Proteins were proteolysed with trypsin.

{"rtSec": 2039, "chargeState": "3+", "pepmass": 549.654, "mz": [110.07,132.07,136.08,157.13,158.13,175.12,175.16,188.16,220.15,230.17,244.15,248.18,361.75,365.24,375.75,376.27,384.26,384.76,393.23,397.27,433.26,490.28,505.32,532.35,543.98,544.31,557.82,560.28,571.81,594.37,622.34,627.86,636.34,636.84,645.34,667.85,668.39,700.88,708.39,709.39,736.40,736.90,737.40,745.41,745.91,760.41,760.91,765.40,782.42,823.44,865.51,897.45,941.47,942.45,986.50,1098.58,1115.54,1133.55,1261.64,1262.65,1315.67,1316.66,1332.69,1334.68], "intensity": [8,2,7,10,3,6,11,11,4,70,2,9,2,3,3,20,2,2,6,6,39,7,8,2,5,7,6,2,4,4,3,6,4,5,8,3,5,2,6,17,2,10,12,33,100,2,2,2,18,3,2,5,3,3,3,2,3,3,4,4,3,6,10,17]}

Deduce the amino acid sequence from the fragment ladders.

In neutral form, the 3+ precursor at m/z 549.654 has a mass of 1645.940 Da.

Starting from water plus a proton (19.018), the y series reads from the C-terminus:
y1 376.27: +357.25 = K(+229.16)
y2 505.32: +129.05 = E
y3 668.39: +163.07 = Y
y4 782.42: +114.03 = N
y5 897.45: +115.03 = D
Difference between MH+ and the last y ion: 749.50 = a gap that could be K(+229.16) + Y, after taking off the terminal +229.16

Here is the b series, read from the N-terminus and starting from a proton (1.007):
b1 393.23: +392.22 = Y with the terminal +229.16
b3 865.51: +472.28 = a gap that could be D + K(+229.16)

b 393.23 plus y 897.45 differs from the neutral mass plus two protons by 357.27 = K(+229.16)

Assigned peptide (tmt)-YK(tmt)DNYEK(tmt), theoretical mass 1645.928 Da.

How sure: 99%
Annotation: y1 at 376.27 | y2 at 505.32 | y3 at 668.39 | y4 at 782.42 | y5 at 897.45 | y6++ at 627.86 | b1 at 393.23 | b2++ at 375.75 | b3 at 865.51 | b3++ at 433.26 | b4++ at 490.28 | b5++ at 571.81 | b6++ at 636.34 | y4-NH3 at 765.40 | a1 at 365.24 | p-NH3+++ at 543.98 | Imm-Y at 136.08 | intact tag at 230.17 | p-NH3+++ 13C at 544.31 | b6++ 13C at 636.84